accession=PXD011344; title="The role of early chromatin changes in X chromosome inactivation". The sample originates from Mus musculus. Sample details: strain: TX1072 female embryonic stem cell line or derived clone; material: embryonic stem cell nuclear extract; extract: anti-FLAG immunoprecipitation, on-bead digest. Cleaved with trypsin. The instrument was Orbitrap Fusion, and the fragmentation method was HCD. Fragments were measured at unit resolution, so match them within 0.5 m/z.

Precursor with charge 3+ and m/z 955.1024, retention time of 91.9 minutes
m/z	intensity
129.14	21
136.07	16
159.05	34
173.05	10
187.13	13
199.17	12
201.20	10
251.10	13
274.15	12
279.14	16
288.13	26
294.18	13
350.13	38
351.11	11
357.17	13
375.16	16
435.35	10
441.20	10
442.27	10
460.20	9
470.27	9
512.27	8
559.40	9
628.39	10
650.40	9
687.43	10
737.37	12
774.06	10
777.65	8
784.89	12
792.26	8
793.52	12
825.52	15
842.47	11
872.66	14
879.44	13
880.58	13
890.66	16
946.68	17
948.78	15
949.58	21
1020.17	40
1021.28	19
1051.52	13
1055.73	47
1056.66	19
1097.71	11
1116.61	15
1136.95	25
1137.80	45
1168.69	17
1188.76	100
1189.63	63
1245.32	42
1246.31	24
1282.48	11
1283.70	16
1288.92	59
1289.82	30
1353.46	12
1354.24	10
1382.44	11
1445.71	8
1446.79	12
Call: TGESLCYAFIEFEKEEDCEKAFFK (0.99)
Theoretical neutral mass: 2862.2768 Da
Precursor mass error: +3.0 ppm
Explained intensity: 46%
Bond coverage: 14 of 23
Species: Mus musculus
Measured neutral mass: 2862.285 Da
Order not fixed by the main ion series: T1-G2, I10-E11, F12-E13, K14-E15, E16-K20, F23-K24
Explained peaks: y1-H2O at 129.14, Imm-Y at 136.07, b2 at 159.05, b3 at 288.13, y2 at 294.18, b4-H2O at 357.17, b4 at 375.16, y3 at 441.20, b5-H2O at 470.27, y4 at 512.27, y11++ at 687.43, b20+++ at 784.89, y13++ at 825.52, y15++ at 946.68, y16++ at 1020.17, y17++ at 1055.73, y9 at 1116.61, y18++ at 1136.95, y19++ at 1188.76, y20++ at 1245.32, y21++ at 1288.92, y22++ at 1353.46